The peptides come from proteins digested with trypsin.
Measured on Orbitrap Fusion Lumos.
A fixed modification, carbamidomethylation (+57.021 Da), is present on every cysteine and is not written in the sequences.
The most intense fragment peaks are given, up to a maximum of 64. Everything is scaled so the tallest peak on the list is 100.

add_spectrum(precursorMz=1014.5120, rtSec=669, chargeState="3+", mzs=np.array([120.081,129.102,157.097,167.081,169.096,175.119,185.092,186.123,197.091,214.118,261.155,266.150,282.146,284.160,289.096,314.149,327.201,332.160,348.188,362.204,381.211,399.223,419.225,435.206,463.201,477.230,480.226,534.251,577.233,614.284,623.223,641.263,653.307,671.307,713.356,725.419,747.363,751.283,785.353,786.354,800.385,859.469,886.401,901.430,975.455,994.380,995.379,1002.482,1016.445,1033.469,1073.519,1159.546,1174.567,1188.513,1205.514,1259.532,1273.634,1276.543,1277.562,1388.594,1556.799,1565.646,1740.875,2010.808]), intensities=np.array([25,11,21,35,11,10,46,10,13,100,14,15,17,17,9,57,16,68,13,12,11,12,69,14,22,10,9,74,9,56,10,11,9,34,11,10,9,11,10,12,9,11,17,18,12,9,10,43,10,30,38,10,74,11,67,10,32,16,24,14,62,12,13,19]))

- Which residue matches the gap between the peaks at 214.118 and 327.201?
  Spacing 113.083 -> leucine or isoleucine (L/I), residue mass 113.084.

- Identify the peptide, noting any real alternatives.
  VNLPTTVSNFNNPSPSVVTATTSVHESNK (almost certain)

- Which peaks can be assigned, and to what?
  120.081 imm F
129.102 y1-H2O
186.123 a2
197.091 b2-NH3
214.118 b2
261.155 y2
266.150 int PSV-H2O
282.146 int PSP
284.160 int PSV
327.201 b3
348.188 y3
399.223 int PTTV
477.230 y4
614.284 y5
713.356 y6
725.419 b7
800.385 y7
901.430 y8
1002.482 y9
1073.519 y10
1174.567 y11
1273.634 y12
1556.799 y15
1740.875 y17